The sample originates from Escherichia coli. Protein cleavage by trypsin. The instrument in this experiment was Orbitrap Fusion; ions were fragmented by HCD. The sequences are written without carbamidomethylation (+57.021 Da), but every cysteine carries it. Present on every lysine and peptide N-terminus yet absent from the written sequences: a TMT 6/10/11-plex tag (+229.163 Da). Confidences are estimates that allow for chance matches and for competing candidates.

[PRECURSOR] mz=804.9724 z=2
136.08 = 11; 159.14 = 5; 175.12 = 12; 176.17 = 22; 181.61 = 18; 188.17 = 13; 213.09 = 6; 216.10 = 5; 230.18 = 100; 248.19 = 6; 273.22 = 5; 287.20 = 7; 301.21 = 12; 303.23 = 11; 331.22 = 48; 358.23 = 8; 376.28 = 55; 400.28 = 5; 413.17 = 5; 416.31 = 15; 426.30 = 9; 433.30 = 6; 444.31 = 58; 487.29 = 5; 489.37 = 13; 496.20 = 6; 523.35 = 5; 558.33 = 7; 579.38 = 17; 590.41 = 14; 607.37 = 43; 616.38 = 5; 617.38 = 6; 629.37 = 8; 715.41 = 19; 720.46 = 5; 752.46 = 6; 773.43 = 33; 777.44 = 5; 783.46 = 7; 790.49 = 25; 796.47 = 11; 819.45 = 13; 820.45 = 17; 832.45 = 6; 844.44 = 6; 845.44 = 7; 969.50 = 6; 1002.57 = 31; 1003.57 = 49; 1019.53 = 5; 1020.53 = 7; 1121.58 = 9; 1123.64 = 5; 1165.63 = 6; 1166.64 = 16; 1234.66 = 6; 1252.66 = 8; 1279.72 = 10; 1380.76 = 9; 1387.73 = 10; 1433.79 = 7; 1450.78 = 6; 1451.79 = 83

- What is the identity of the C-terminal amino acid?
  Residue: lysine (K).

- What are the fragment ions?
  b2 (444.31), y1 (376.28), b1 (331.22), b3 (607.37), y7 (1002.57), y5 (790.49), a3 (579.38), a2 (416.31), y3 (590.41), y2 (489.37), b5 (819.45), immonium Y (136.08), precursor-NH3^2 (796.47), a1 (303.23), b2-H2O (426.30), y8 (1165.63), b7 (1019.53)

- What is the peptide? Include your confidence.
    TLYPDAETIK	99%

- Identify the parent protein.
  Spermidine/putrescine-binding periplasmic protein (potD, P0AFK9), residues 313 to 322.

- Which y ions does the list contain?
  y1, y2, y3, y5, y7 and y8.

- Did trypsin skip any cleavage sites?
  There are none.